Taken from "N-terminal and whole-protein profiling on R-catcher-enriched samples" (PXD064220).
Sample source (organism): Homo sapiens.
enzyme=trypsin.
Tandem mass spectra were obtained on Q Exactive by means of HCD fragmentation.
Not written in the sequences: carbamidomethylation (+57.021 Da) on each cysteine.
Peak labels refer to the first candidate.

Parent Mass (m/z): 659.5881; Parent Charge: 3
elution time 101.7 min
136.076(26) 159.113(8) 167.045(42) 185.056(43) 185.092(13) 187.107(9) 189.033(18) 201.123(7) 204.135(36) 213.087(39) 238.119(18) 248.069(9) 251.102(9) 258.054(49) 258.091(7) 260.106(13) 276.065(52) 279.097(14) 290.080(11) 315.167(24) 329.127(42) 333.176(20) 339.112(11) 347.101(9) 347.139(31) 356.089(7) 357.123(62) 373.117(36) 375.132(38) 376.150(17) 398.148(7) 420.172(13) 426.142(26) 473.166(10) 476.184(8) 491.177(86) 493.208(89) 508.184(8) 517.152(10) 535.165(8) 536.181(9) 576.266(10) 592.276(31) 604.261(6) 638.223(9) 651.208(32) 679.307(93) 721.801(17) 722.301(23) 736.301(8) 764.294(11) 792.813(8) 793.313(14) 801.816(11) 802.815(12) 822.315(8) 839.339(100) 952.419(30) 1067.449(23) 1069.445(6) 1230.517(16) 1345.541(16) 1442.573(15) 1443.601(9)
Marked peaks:
136.08 → imm. Y
185.09 → internal PD-CO
187.11 → y2-NH3
189.03 → b1
204.14 → y2
213.09 → internal PD
248.07 → a2
251.10 → internal DY-CO
258.05 → b2-H2O
258.09 → internal CP
260.11 → internal VC
276.07 → b2
279.10 → internal DY
290.08 → internal CE
315.17 → y3-H2O
333.18 → y3
347.10 → internal CEG
347.14 → a3
357.12 → b3-H2O
373.12 → internal CPD
375.13 → b3
376.15 → internal PDY
420.17 → y7^2
476.18 → y4-NH3
491.18 → internal PDYD
493.21 → y4
517.15 → b4-H2O
535.17 → b4
536.18 → internal CPDY
592.28 → y5
604.26 → internal PDYDL
679.31 → y6
721.80 → y12^2
722.30 → y12^2 M+1
764.29 → internal PDYDLC
792.81 → y13-H2O^2
793.31 → y13-H2O^2 M+1
801.82 → y13^2
822.32 → y7-NH3
839.34 → y7
952.42 → y8
1067.45 → y9
1230.52 → y10
1345.54 → y11
1442.57 → y12
Likeliest peptide: (fo)-CSVCPDYDLCSVCEGK
Probability: 90%
Explained intensity: 79% | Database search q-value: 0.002 | Source protein: Sequestosome-1 (SQSTM1, Q13501) | Residues: 142-157 | Organism: Homo sapiens | Measured neutral mass: 1975.742 Da | Residues whose order the peaks leave open: G15-K16